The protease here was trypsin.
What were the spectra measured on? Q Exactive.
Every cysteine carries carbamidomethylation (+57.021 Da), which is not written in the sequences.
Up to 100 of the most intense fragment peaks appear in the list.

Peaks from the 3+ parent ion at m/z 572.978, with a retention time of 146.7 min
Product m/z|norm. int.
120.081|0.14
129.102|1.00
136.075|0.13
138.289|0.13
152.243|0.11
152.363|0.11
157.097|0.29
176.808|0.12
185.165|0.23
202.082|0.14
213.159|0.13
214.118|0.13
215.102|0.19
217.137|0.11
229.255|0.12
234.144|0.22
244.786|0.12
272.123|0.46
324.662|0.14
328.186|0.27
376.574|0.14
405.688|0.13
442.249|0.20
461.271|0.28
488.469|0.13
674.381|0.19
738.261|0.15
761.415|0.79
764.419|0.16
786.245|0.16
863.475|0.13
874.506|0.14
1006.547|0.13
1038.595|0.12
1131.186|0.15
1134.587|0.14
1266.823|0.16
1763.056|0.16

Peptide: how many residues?
16 residues in total.

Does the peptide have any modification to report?
No reportable modification.

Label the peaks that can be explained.
y2	234.144
y4	461.271
y6	674.381
y7	761.415
y8	874.506
y10	1134.587
b2	157.097
b3	272.123
a2	129.102
internal VI-CO	185.165
internal SN	202.082
internal VI	213.159
internal NV	214.118
internal VD	215.102
internal DVI	328.186

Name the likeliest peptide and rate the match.
1) GVDVIVEMLSNVNLSK: very strong, 99%

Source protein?
Crystallin, zeta (quinone reductase) (CRYZ, A0A671VR93), residues 217 to 232.

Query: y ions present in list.
y2, y4, y6, y7, y8 and y10.

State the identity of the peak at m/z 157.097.
That peak, m/z 157.097, is b2: the first 2 residues (GV), charge 1+.